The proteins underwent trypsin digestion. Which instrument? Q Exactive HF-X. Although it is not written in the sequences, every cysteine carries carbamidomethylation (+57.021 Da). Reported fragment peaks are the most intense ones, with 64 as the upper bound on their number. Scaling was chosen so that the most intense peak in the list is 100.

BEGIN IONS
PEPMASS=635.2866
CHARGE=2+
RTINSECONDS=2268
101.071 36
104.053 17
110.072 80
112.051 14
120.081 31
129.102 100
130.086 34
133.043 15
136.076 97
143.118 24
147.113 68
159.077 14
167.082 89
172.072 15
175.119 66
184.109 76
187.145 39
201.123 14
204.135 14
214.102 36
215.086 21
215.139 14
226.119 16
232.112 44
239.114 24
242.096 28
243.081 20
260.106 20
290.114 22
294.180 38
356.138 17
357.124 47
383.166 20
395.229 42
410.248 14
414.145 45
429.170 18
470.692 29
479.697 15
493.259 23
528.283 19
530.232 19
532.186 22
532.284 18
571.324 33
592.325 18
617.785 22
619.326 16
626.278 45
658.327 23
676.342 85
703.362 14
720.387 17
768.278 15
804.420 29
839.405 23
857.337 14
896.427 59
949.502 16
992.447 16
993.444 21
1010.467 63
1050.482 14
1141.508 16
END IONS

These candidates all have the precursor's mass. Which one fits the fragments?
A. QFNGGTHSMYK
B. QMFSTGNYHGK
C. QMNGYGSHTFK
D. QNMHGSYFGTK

Choice C, QMNGYGSHTFK.

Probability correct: 99%
Interpreted peaks: 129.102 is y1-H2O, 136.076 is imm(Y), 676.342 is y6, 110.072 is imm(H), 147.113 is y1, 1010.467 is y9, 896.427 is y8, 357.124 is b3-NH3, 626.278 is prec-H2O²⁺, 414.145 is b4-NH3, 232.112 is a2, 395.229 is y3, 294.180 is y2, 101.071 is a1, 130.086 is y1-NH3, 120.081 is imm(F), 242.096 is b2-H2O, 239.114 is int(HT), 658.327 is y6-H2O, 839.405 is y7, 993.444 is y9-NH3, 260.106 is b2, 243.081 is b2-NH3, 383.166 is int(GSHT), 429.170 is b8-H2O²⁺, 532.284 is y4, 104.053 is imm(M), 356.138 is b3-H2O, 619.326 is y5, 1141.508 is y10, 172.072 is int(NG), 479.697 is b9-H2O²⁺, 857.337 is b8-H2O